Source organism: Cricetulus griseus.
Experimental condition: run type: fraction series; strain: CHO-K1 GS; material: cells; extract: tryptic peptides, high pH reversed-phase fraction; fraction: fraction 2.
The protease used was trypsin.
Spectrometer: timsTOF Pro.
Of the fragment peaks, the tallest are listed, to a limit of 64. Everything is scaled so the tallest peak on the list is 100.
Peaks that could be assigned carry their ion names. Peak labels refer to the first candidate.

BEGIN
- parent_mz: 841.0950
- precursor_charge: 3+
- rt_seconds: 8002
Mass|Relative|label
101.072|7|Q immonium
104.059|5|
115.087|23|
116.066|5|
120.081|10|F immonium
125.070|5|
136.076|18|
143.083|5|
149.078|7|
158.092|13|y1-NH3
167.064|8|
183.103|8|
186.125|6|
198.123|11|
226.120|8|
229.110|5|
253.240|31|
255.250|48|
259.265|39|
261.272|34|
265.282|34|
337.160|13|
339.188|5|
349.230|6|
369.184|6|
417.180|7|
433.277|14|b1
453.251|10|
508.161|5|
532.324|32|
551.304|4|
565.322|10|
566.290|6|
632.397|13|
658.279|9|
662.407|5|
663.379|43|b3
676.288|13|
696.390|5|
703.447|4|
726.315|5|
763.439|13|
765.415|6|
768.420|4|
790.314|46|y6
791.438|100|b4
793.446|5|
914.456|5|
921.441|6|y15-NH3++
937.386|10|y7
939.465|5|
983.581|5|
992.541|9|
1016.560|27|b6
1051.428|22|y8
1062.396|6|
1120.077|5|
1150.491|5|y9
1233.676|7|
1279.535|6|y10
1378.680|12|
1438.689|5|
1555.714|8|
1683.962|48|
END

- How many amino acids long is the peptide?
  Number of residues: 18.

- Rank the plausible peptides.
  [+304.2071]-QVMQPQILEVNFNPDC[+57.0215]ER
Confidence: very likely, 90%

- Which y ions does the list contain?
  y6, y7, y8, y9 and y10.

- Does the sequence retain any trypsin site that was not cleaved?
  None.